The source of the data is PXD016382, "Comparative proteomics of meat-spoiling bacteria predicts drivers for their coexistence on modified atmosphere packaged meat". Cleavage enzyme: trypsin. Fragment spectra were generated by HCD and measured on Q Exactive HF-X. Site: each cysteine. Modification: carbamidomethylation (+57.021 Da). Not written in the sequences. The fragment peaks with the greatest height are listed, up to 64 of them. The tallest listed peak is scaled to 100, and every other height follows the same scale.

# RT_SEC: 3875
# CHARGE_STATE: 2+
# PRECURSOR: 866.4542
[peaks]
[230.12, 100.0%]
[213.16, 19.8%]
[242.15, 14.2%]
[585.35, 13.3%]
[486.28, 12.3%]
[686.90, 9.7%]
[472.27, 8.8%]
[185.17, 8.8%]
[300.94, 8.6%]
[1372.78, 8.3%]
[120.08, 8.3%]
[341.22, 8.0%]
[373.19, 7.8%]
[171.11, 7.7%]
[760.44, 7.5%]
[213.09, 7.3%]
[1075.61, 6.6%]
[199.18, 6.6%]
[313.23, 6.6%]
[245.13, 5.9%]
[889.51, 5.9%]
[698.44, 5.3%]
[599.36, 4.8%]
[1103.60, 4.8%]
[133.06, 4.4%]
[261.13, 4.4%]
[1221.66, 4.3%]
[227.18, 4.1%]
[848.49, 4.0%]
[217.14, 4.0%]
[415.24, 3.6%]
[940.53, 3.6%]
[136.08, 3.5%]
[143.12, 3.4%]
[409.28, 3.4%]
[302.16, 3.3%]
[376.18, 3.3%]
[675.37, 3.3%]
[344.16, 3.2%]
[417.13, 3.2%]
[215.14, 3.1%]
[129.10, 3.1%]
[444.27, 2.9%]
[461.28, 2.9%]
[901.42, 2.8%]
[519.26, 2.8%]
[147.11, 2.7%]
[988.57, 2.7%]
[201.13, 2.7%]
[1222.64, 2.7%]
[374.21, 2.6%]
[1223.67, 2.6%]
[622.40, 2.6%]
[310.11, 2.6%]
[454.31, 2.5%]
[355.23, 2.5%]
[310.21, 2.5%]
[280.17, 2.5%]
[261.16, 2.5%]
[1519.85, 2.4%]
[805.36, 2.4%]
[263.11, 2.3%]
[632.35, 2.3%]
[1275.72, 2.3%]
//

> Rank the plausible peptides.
{"VAAVMILQNYLDGNPN": "99%"}

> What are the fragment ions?
  133.06 y1
  136.08 Y immonium
  143.12 a2
  171.11 b2
  199.18 IL-CO internal
  213.09 y2-NH3
  227.18 IL internal
  230.12 y2
  242.15 b3
  302.16 AVM internal
  313.23 a4
  341.22 b4
  344.16 y3
  373.19 AAVM internal
  415.24 AVMI internal
  444.27 a5
  472.27 b5
  486.28 MILQ internal
  519.26 LQNY internal
  585.35 b6
  698.44 b7
  1103.60 b10
Likely interfering peptide: IVFPSLSVTIVDSLNK, 2+, precursor 866.51. Ions: y1 147.11, b2 213.16, y2 261.16, y4 461.28, y6 675.37, y8 889.51, y10 1075.61, y13 1372.78